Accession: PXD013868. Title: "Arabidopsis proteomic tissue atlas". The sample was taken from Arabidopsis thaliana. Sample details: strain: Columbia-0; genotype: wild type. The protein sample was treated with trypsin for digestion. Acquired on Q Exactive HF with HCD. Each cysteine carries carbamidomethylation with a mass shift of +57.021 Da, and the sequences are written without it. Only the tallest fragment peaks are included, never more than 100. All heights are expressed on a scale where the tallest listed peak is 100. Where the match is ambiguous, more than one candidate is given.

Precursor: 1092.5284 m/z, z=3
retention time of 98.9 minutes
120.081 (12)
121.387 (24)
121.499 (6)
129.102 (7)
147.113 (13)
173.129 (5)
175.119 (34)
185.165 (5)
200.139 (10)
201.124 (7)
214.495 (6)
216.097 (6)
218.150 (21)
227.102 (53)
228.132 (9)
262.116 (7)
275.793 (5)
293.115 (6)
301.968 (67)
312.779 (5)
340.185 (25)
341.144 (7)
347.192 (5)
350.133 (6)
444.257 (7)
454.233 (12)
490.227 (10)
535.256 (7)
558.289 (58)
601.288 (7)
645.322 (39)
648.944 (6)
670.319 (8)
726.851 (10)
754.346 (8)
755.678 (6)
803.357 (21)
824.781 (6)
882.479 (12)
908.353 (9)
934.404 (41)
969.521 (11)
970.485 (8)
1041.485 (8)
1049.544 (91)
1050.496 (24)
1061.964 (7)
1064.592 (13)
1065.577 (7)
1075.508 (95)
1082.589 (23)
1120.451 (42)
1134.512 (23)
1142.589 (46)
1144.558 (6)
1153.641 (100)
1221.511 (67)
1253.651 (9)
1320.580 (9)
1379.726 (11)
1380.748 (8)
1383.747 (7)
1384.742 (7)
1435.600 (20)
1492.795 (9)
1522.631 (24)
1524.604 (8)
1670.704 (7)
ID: LVGFHGTGLSIAPEINFSDVTADCESPNEAK - 0.99
Modifications: only the fixed ones; Formula: C142H219N37O50S; Monoisotopic mass: 3274.5452 Da; Error: +5.5 ppm; Cleavages seen: 17 of 30; Precursor neutral mass: 3274.563 Da; Residues whose order the peaks leave open: L1-L9, P13-E14, N16-F17, A22-D23, C24-E25, P27-N28
Peak identities:
1153.641,b12
1221.511,y11
558.289,y5
227.102,internal PE
1120.451,y10
934.404,y8
645.322,y6
340.185,internal PEI
1522.631,y14
1082.589,b11
218.150,y2
1435.600,y13
147.113,y1
1064.592,b11-H2O
882.479,b9
120.081,F immonium
969.521,b10
1379.726,b14
200.139,y2-H2O
1320.580,y12
228.132,internal IN
1492.795,b15
201.124,y2-NH3
341.144,internal PNE
129.102,y1-H2O
1061.964,y19^2
350.133,internal FSD
216.097,internal GTG
347.192,y3
185.165,a2